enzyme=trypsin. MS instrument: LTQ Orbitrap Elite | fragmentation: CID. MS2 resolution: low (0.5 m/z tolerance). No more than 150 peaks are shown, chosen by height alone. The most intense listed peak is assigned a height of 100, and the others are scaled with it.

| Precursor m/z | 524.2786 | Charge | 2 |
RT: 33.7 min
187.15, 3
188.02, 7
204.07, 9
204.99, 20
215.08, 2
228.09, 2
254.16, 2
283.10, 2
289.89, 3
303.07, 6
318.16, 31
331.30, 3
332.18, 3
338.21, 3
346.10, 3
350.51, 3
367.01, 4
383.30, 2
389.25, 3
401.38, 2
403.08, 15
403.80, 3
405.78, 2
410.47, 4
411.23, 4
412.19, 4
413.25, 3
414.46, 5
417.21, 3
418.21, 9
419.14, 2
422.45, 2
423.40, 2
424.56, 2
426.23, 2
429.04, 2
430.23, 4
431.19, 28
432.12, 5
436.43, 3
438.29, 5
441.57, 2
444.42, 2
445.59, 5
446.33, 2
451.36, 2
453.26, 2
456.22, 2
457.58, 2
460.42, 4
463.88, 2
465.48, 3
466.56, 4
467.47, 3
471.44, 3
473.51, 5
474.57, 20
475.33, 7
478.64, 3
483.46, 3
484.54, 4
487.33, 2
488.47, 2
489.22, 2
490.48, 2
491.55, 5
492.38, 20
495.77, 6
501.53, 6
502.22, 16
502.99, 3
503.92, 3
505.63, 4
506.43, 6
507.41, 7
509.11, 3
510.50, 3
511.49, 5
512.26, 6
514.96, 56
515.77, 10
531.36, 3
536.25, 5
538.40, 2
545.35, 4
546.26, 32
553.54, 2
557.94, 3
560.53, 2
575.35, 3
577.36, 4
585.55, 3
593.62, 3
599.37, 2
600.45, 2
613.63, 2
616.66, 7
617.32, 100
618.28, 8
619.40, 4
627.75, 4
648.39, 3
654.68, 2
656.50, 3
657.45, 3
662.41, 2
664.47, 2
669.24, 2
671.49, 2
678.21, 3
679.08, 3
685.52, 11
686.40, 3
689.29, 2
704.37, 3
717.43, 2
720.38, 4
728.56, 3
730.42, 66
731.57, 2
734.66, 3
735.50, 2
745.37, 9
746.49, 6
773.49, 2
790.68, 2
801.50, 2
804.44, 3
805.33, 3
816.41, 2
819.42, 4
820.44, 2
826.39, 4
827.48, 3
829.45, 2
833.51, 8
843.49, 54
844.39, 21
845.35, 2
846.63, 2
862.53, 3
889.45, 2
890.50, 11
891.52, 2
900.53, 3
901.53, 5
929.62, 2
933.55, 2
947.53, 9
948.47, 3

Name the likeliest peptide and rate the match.
GM[+15.9949]LLADQVGK (0.99)

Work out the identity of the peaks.
204.07  y2
204.99  b2
318.16  b3
431.19  y4 or b4
502.22  b5
514.96  p-H2O++
546.26  y5
617.32  y6
618.28  y6 isotope
730.42  y7
731.57  y7 isotope
745.37  b7
843.49  y8

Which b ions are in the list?
b2, b3, b5 and b7.